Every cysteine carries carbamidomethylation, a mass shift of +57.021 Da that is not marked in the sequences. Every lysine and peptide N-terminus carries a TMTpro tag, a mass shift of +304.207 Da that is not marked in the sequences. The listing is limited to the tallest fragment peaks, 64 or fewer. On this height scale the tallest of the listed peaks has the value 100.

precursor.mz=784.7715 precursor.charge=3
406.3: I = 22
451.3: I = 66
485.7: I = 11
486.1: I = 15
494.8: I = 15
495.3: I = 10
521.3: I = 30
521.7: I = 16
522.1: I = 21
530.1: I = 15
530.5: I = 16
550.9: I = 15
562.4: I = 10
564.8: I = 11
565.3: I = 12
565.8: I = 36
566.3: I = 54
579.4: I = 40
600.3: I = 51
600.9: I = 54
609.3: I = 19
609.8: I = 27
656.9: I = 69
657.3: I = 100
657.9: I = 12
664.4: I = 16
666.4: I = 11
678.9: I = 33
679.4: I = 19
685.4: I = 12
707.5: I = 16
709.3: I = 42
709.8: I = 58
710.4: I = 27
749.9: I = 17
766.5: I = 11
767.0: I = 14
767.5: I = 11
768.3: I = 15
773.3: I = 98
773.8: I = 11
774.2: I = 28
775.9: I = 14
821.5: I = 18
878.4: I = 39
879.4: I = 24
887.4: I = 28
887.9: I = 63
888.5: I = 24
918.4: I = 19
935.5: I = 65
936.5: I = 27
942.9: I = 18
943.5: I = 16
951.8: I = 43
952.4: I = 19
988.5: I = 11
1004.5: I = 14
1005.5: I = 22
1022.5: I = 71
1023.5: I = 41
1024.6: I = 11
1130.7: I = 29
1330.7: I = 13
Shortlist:
1. TPGIDVTAASLSGGNQQK	0.99
Chemical formula: C88[13C]14H172N24[15N]4O34 | Error: -0.6 ppm | Share of listed intensity explained: 49% | Protein: ABC transporter ATP-binding protein (KY5_5019, A0A291QEU7) | Organism: Streptomyces formicae
Fragment matches:
- 406.3: b1
- 451.3: y1
- 566.3: b9(2+)
- 579.4: y2
- 600.3: b10-H2O(2+)
- 609.8: b10(2+)
- 656.9: b11-H2O(2+)
- 707.5: y3
- 709.8: b12(2+)
- 766.5: b14(2+)
- 821.5: y4
- 878.4: y5
- 879.4: y5 isotope
- 887.9: b16(2+)
- 935.5: y6
- 936.5: y6 isotope
- 951.8: b17(2+)
- 988.5: b7
- 1004.5: y7-H2O
- 1005.5: y7-NH3
- 1022.5: y7
- 1023.5: y7 isotope
- 1130.7: b9
- 1330.7: b11

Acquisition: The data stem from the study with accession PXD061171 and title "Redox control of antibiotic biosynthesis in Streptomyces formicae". The biological source of the sample is Streptomyces formicae. Experimental condition: material: whole-cell biomass; medium: SFM agar; time: 5 days growth. The digesting enzyme was trypsin. The measurements used Orbitrap Eclipse as the mass spectrometer and CID for fragmentation. Fragment m/z values are accurate only to about 0.5.